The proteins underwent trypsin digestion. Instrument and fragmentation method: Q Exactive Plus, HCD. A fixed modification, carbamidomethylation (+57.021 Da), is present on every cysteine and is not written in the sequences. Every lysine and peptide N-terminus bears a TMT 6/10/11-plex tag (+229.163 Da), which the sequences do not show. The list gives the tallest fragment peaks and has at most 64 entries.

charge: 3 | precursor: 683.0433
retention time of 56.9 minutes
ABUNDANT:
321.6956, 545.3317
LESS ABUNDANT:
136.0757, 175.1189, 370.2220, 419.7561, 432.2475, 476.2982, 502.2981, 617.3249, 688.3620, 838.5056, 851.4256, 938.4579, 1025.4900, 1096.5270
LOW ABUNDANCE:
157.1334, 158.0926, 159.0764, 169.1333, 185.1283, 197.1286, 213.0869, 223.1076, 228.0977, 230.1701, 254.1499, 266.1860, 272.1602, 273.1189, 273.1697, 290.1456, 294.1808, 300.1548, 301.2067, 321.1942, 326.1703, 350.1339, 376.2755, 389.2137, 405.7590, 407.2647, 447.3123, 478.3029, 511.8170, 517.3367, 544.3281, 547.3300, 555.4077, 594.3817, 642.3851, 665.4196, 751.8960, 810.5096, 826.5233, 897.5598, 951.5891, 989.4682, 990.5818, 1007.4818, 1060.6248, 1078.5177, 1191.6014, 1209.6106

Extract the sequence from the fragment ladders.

The precursor ion at m/z 683.0433 carries charge 3+, so its neutral mass is 2046.108 Da.

For the y series, read from the C-terminus and start from water plus a proton (19.018):
y1 175.1189: +156.1011 = R
y2 290.1456: +115.0267 = D
y3 389.2137: +99.0681 = V
y4 502.2981: +113.0844 = L/I
y5 617.3249: +115.0268 = D
y6 688.3620: +71.0371 = A
y7 851.4256: +163.0636 = Y
y8 938.4579: +87.0323 = S
y9 1025.4900: +87.0321 = S
y10 1096.5270: +71.0370 = A
y11 1209.6106: +113.0836 = L/I
Final y -> MH+: 837.50 = an open gap

b series read N-terminus first; origin at a proton (1.007):
b1 301.2067: +300.1994 = A with the terminal +229.16
b2 432.2475: +131.0408 = M
b3 545.3317: +113.0842 = L/I
b4 642.3851: +97.0534 = P
b6 838.5056: +196.1205 = a gap that may be P + V (this step gives no order)
b7 951.5891: +113.0835 = L/I

Together the steps give AMLP[196.1205 Da]LASSYADLVDR, with each open stretch written as its mass. Read L as L or I.

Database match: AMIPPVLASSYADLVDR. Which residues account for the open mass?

196.1205 Da is PV, whose residues add up to 196.121.
Total: 2046.102 Da calculated, 2046.108 Da from the precursor.

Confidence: 99%
Peak identities: 545.3317 -> b3, 838.5056 -> b6, 175.1189 -> y1, 1025.4900 -> y9, 502.2981 -> y4, 688.3620 -> y6, 432.2475 -> b2, 851.4256 -> y7, 1096.5270 -> y10, 938.4579 -> y8, 136.0757 -> imm(Y), 617.3249 -> y5, 294.1808 -> internal PPV, 407.2647 -> internal IPPV, 1209.6106 -> y11, 517.3367 -> a3, 185.1283 -> internal LA, 389.2137 -> y3, 290.1456 -> y2, 254.1499 -> internal LAS-H2O, 157.1334 -> internal LA-CO, 951.5891 -> b7, 810.5096 -> a6, 273.1189 -> y2-NH3, 1078.5177 -> y10-H2O, 642.3851 -> b4, 1007.4818 -> y9-H2O, 478.3029 -> internal PPVLA, 159.0764 -> internal AS, 301.2067 -> b1, 350.1339 -> internal YAD, 169.1333 -> internal PV-CO, 272.1602 -> internal LAS, 158.0926 -> y1-NH3, 230.1701 -> whole tag, 300.1548 -> internal ADL, 751.8960 -> y14²⁺, 1191.6014 -> y11-H2O, 197.1286 -> internal PV